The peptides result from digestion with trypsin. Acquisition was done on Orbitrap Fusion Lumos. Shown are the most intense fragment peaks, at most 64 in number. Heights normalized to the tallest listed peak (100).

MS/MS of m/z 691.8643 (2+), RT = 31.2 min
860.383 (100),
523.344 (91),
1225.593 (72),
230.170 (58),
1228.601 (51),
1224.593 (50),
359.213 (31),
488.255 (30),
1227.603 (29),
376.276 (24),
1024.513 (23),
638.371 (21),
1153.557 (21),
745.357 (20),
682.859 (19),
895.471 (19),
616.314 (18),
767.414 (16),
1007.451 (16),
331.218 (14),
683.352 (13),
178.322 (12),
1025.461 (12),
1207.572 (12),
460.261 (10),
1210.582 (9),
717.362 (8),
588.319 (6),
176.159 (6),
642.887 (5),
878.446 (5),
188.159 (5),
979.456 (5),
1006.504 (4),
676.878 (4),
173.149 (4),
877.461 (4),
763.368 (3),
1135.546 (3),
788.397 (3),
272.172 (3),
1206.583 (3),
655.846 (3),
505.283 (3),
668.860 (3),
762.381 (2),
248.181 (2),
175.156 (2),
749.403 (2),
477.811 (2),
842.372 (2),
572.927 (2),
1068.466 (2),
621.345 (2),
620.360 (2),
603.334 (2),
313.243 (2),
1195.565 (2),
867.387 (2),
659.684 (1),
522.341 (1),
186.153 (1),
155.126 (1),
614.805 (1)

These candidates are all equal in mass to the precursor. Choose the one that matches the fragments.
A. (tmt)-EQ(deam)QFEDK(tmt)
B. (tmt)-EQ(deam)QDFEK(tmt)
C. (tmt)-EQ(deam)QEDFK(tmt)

C, which is (tmt)-EQ(deam)QEDFK(tmt). Count the b and y ions that match: 9 for A, 8 for B and 12 for C.

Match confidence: very strong
Assigned peaks: [(230.170, "intact tag"), (331.218, "a1"), (359.213, "b1"), (376.276, "y1"), (460.261, "a2"), (488.255, "b2"), (523.344, "y2"), (588.319, "a3"), (616.314, "b3"), (620.360, "y3-H2O"), (621.345, "y3-NH3"), (638.371, "y3"), (682.859, "p-H2O²⁺"), (683.352, "p-NH3²⁺"), (717.362, "a4"), (745.357, "b4"), (749.403, "y4-H2O"), (767.414, "y4"), (842.372, "b5-H2O"), (860.383, "b5"), (877.461, "y5-H2O"), (878.446, "y5-NH3"), (895.471, "y5"), (979.456, "a6"), (1006.504, "y6-H2O"), (1007.451, "b6"), (1024.513, "y6")]